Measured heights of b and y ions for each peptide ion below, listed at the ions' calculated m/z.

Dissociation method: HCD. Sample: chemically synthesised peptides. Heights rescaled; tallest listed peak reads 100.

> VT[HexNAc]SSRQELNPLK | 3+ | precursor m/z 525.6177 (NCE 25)
147.113	33	y1
357.250	80	y3
471.293	14	y4
584.377	18	y5
586.325	100	y10++

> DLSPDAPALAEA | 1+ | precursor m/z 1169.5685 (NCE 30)
219.098	4	y2
229.118	7	b2
316.150	10	b3
403.219	5	y4
413.203	4	b4
571.309	100	y6
599.267	25	b6
642.346	11	y7
696.320	5	b7
767.357	16	b8
854.425	19	y9
880.441	14	b9
941.457	4	y10

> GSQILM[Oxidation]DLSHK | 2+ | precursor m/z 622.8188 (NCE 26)
145.061	4	b2
147.113	11	y1
273.119	58	b3
284.172	13	y2
371.204	25	y3
386.203	40	b4
430.221	4	y7++
484.288	13	y4
486.763	7	y8++
499.287	12	b5
550.792	31	y9++
594.308	13	y10++
599.315	20	y5
646.323	5	b6
746.350	52	y6
761.350	4	b7
859.434	100	y7
874.434	6	b8
961.466	3	b9
972.518	46	y8
1098.525	4	b10
1100.577	2	y9

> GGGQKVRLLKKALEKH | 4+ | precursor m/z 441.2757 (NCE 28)
115.050	9	b2
156.077	80	y1
172.072	2	b3
263.653	5	y4++
284.172	5	y2
299.171	10	y5++
300.130	3	b4
342.201	4	b7++
363.219	9	y6++
389.256	42	b11+++
398.743	2	b8++
412.935	20	b12+++
413.214	6	y3
427.266	52	y7++
445.626	6	y11+++
450.630	10	b13+++
455.285	4	b9++
488.324	10	y12+++
493.644	12	b14+++
519.333	20	b10++
526.298	10	y4
527.294	4	b6
531.010	11	y13+++
536.342	100	b15+++
550.018	25	y14+++
569.025	5	y15+++
583.380	7	b11++
597.336	16	y5
618.899	5	b12++
675.441	4	b13++
725.430	2	y6
739.962	14	b14++
909.563	2	b9

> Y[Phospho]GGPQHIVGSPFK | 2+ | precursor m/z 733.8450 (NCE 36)
147.113	57	y1
294.181	38	y2
301.058	16	b2
358.080	15	b3
391.234	100	y3
417.171	2	b7++
442.753	8	y8++
455.133	3	b4
466.705	3	b8++
478.266	21	y4
535.287	50	y5
538.732	2	b10++
555.309	15	y10++
583.191	11	b5
583.819	19	y11++
612.330	16	y12++
634.356	57	y6
720.250	75	b6
747.440	38	y7
833.334	58	b7
884.499	41	y8
932.403	43	b8
989.424	15	b9
1012.557	7	y9
1076.456	22	b10
1109.610	3	y10
1320.577	7	b12

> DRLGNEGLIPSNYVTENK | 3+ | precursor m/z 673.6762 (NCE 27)
147.113	2	y1
261.156	4	y2
343.167	2	b6++
371.678	7	b7++
390.198	2	y3
428.220	8	b8++
484.762	2	b9++
491.246	10	y4
526.256	84	y9++
556.284	1	b5
582.798	9	y10++
590.314	7	y5
685.326	3	b6
715.357	1	b13++
742.348	30	b7
753.378	5	y6
855.432	100	b8
867.421	7	y7
954.453	10	y8
968.516	49	b9
1051.505	99	y9
1164.589	3	y10

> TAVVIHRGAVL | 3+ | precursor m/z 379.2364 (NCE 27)
132.102	45	y1
173.092	57	b2
231.170	10	y2
272.160	16	b3
326.698	23	y6++
371.229	7	b4
383.240	48	y7++
389.240	2	b7++
417.751	8	b8++
432.774	59	y8++
453.269	40	b9++
482.309	100	y9++
502.804	13	b10++
515.330	20	y5
517.827	72	y10++
621.372	1	b6
652.389	70	y6
765.473	81	y7
864.541	27	y8
905.532	4	b9

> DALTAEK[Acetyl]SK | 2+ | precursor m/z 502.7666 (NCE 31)
147.113	2	y1
187.071	39	b2
234.145	6	y2
300.155	17	b3
353.193	3	y6++
401.203	5	b4
404.250	16	y3
409.735	3	y7++
472.240	5	b5
533.293	21	y4
604.330	56	y5
705.378	100	y6
818.462	21	y7

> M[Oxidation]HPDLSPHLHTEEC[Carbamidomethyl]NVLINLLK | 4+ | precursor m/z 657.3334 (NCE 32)
147.113	16	y1
187.144	6	y3++
244.166	7	y4++
260.197	15	y2
285.102	46	b2
373.281	7	y3
466.208	3	b8++
471.219	6	b12+++
487.324	28	y4
497.181	7	b4
514.233	12	b13+++
522.750	2	b9++
543.821	4	y9++
567.577	13	b14+++
591.280	6	b10++
600.408	63	y5
605.591	11	b15+++
608.342	2	y10++
610.265	4	b5
638.614	5	b16+++
697.297	12	b6
706.325	12	b12++
713.492	100	y6
770.846	28	b13++
781.411	2	y20+++
812.560	14	y7
827.407	2	b21+++
850.861	16	b14++
907.883	48	b15++
926.603	6	y8
931.409	5	b8
957.417	9	b16++
1044.493	5	b9
1086.634	3	y9

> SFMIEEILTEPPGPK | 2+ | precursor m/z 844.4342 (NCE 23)
235.108	9	b2
244.166	1	y2
301.187	1	y3
366.148	21	b3
398.240	3	y4
479.232	12	b4
495.293	100	y5
608.275	8	b5
624.335	25	y6
661.864	3	y12++
725.383	49	y7
727.384	3	y13++
737.317	17	b6
838.467	45	y8
850.401	25	b7
951.551	16	y9
963.486	15	b8
1064.533	7	b9
1080.594	15	y10
1193.576	6	b10
1209.636	22	y11
1322.720	6	y12
1453.761	2	y13

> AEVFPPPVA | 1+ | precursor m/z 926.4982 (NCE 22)
286.176	1	y3
300.155	2	b3
383.229	4	y4
480.282	100	y5
544.277	6	b5
627.350	6	y6
641.329	2	b6
837.451	3	b8

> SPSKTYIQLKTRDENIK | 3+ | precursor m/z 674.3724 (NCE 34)
147.113	43	y1
185.092	54	b2
260.197	12	y2
272.124	15	b3
374.240	8	y3
400.219	12	b4
438.233	5	y7++
501.267	11	b5
502.280	5	y8++
503.282	14	y4
558.822	5	y9++
622.852	11	y10++
664.330	6	b6
679.394	26	y11++
759.917	6	b13++
760.925	40	y12++
774.410	5	y6
777.414	6	b7
811.449	100	y13++
824.439	5	b14++
875.497	52	y14++
881.460	36	b15++
905.473	5	b8
919.013	67	y15++
938.002	6	b16++
1003.553	24	y8
1116.637	19	y9
1244.696	15	y10
1357.780	6	y11